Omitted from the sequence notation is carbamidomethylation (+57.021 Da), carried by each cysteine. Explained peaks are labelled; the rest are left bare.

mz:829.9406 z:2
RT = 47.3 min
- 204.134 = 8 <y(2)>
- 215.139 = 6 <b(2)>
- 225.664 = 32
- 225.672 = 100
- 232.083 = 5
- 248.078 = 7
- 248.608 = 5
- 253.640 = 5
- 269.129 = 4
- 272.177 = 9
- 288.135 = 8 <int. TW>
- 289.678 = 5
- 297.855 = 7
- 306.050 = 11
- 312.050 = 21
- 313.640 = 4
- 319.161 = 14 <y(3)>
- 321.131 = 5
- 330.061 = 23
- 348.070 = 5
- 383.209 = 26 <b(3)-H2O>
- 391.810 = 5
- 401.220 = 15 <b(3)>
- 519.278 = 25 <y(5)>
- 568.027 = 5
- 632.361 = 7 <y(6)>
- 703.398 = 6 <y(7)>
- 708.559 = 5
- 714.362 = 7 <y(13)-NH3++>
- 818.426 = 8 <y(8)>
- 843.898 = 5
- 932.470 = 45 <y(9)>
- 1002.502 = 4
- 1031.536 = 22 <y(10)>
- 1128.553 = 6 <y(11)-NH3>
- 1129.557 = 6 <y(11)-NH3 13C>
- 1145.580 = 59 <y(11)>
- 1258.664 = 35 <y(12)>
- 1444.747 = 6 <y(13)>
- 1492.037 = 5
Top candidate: LTWLNVNDALSIDGK
Chance of being right: 99%
Other contenders: none close
Formula: C74H119N19O24 | Theoretical neutral mass: 1657.8675 Da | Error: -0.5 ppm | Explained intensity: 53% | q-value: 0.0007 | Neutral mass: 1657.867 Da | Residues the ladder does not order: L1-T2, S11-I12, G14-K15

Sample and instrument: The enzyme used for digestion was trypsin. Acquisition details: instrument Orbitrap Exploris 480, fragmentation HCD.